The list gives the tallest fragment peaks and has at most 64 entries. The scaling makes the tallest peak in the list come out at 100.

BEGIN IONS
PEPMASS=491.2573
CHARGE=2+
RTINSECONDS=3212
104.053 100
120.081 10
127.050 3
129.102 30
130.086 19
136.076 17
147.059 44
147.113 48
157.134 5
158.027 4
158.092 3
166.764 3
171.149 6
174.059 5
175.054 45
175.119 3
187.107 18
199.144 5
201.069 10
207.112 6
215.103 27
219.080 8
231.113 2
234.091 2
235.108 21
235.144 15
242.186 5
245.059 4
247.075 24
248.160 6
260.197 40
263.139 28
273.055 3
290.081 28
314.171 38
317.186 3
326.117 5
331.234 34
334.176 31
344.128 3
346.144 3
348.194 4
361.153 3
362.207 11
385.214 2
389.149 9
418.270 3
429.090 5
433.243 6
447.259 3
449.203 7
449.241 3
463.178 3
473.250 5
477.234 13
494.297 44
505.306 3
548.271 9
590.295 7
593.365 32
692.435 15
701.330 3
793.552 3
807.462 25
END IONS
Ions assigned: 147.11 [y1], 260.20 [y2], 331.23 [y3], 494.30 [y4], 593.37 [y5], 692.44 [y6], 807.46 [y7], 175.05 [b1], 290.08 [b2], 389.15 [b3], 129.10 [y1-H2O], 130.09 [y1-NH3], 242.19 [y2-H2O], 147.06 [a1], 361.15 [a3], 171.15 [int(VV-CO)], 187.11 [int(DV-CO)], 199.14 [int(VV)], 207.11 [int(YA-CO)], 215.10 [int(DV)], 235.11 [int(YA)], 235.14 [int(VY-CO)], 263.14 [int(VY)], 314.17 [int(DVV)], 334.18 [int(VYA)], 348.19 [int(YAL)], 362.21 [int(VVY)], 433.24 [int(VVYA)], 447.26 [int(VYAL)], 477.23 [int(DVVY)], 104.05 [immonium M], 136.08 [immonium Y]
Peptide: (carb)-MDVVYALK
Posterior probability: 0.99
Calculated monoisotopic mass: 980.5001 Da
Precursor error: -0.1 ppm
Bond coverage: 7 of 7
Species: Homo sapiens
Residues whose order the peaks leave open: none

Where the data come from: Species: Homo sapiens. The sample: clinical group: histologically normal; time: adult; material: CD4+ T cells; extract: basic reversed-phase peptide fractionation; method: basic reversed-phase fractionation, LTQ Orbitrap Velos; fraction: 12. Fragmentation used: HCD.